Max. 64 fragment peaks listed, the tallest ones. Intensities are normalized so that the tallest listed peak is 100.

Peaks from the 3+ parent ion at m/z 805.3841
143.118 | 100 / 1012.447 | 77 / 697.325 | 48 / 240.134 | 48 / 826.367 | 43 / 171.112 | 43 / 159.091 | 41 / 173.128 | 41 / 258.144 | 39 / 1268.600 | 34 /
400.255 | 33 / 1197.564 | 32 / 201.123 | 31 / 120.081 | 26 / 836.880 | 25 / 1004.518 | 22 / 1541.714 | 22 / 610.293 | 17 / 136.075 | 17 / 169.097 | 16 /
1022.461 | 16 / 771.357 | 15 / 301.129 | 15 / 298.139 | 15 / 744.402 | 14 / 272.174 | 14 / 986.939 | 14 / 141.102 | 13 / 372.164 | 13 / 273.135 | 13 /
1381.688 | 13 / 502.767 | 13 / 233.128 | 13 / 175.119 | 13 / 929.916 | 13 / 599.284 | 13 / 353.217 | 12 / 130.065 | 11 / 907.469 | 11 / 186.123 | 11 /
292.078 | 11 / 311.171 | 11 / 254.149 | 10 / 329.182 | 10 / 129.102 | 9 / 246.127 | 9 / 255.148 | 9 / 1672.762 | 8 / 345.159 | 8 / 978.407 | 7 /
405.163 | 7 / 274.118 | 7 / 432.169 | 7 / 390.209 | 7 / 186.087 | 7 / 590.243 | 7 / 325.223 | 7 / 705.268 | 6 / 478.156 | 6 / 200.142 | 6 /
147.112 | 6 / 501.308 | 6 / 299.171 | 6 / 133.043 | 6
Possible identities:
  GISLANWMC(cam)LAK(cam)WESGYNTR (confidence 90%)
PTMs: carbamidomethylation on C9 and carbamidomethylation on K12 | Molecular formula: C106H160N30O31S2 | Calculated mass: 2413.1307 Da | Share of listed intensity explained: 73% | Protein match: Lysozyme C (LYZ, P61626) | Species: Homo sapiens | Measured neutral mass: 2413.130 Da
Fragment matches: imm(C(cam)) (133.043) | imm(Y) (136.075) | a2+ (143.118) | imm(W) (159.091) | b2+ (171.112) | int(IS-CO) (173.128) | y1+ (175.119) | int(AN) (186.087) | int(IS) (201.123) | b3-H2O+ (240.134) | b3+ (258.144) | int(NW-CO) (273.135) | int(MC(cam)) (292.078) | int(LAN) (299.171) | int(NW) (301.129) | int(C(cam)LA) (345.159) | b4-H2O+ (353.217) | int(ANW) (372.164) | y3+ (390.209) | int(MC(cam)L) (405.163) | int(NWM) (432.169) | int(WMC(cam)) (478.156) | y9++ (599.284) | y5+ (610.293) | y6+ (697.325) | y12++ (771.357) | y7+ (826.367) | y13++ (836.880) | y14++ (929.916) | y15++ (986.939) | y8+ (1012.447) | y16++ (1022.461) | y9+ (1197.564) | y10+ (1268.600) | y11+ (1381.688) | y12+ (1541.714) | y13+ (1672.762)

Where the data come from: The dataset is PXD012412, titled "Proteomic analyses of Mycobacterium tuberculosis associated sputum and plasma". The study's record names Mycobacterium tuberculosis and Homo sapiens. Sample details: extract: FASP tryptic digest. The digesting enzyme was trypsin. Spectra from Q Exactive, fragmentation method HCD.